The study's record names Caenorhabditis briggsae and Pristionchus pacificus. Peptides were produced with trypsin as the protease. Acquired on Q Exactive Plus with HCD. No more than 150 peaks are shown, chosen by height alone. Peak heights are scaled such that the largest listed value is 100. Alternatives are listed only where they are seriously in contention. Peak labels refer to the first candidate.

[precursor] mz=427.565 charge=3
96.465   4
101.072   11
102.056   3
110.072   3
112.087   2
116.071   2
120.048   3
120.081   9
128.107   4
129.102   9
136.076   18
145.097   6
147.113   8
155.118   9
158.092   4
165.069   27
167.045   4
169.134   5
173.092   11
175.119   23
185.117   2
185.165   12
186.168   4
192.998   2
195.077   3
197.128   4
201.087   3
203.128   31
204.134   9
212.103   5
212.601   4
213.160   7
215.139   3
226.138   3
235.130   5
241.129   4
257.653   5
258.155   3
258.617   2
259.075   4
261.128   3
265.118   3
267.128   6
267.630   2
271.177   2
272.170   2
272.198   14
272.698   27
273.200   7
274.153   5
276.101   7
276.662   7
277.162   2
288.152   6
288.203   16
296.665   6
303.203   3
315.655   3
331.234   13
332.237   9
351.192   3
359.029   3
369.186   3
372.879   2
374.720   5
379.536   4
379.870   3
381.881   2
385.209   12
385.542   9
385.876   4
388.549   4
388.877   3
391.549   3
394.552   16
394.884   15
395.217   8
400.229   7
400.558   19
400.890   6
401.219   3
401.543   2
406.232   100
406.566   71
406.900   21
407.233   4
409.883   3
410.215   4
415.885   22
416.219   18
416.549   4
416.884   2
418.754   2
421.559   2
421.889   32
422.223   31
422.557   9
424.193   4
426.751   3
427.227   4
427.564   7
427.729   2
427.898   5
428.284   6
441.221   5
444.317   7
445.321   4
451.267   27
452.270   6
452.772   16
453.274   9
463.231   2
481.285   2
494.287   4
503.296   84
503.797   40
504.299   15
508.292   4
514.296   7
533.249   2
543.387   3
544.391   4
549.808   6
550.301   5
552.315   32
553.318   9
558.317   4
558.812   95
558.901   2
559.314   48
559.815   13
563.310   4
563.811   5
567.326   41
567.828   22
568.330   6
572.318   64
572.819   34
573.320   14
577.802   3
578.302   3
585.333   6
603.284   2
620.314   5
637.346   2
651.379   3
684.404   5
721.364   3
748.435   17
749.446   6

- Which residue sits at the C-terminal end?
  R (arginine).

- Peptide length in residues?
  The peptide has 10 residues.

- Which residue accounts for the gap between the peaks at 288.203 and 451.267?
  Gap 163.064: tyrosine (Y), residue mass 163.063.

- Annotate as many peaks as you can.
  175.119 y1
288.203 y2
451.267 y3
226.138 y3^2+
552.315 y4
276.662 y4^2+
651.379 y5
748.435 y6
374.720 y6^2+
452.772 y7^2+
503.296 y8^2+
567.326 y9^2+
276.101 b2
533.249 b4
267.128 b4^2+
315.655 b5^2+
158.092 y1-17
271.177 y2-17
494.287 y8-18^2+
558.317 y9-18^2+
558.812 y9-17^2+
212.103 b2-64
259.075 b2-17
258.617 b4-17^2+
120.048 a1
406.232 precursor-64^3+
421.559 precursor-18^3+
421.889 precursor-17^3+
427.564 precursor^3+
169.134 PV-28 internal
197.128 PV internal
258.155 TR internal
265.118 TY internal
101.072 immonium Q
112.087 immonium R-17
136.076 immonium Y
267.630 b4^2+ M+1
277.162 y4^2+ M+1
406.566 precursor-64^3+ M+1
406.900 precursor-64^3+ M+2
407.233 precursor-64^3+ M+3
422.223 precursor-17^3+ M+1
422.557 precursor-17^3+ M+2
427.898 precursor^3+ M+1
452.270 y3 M+1
453.274 y7^2+ M+1
503.797 y8^2+ M+1
504.299 y8^2+ M+2
553.318 y4 M+1
559.314 y9-17^2+ M+1
559.815 y9-17^2+ M+2
567.828 y9^2+ M+1
568.330 y9^2+ M+2

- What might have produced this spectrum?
  M(ox)QTRPVTYIR, 0.99

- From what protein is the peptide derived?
  Uncharacterized protein (WBGene00094952, A0A2A6BJL2, Pristionchus pacificus), residues 1119 to 1128 (other genes whose proteins hold it: 1).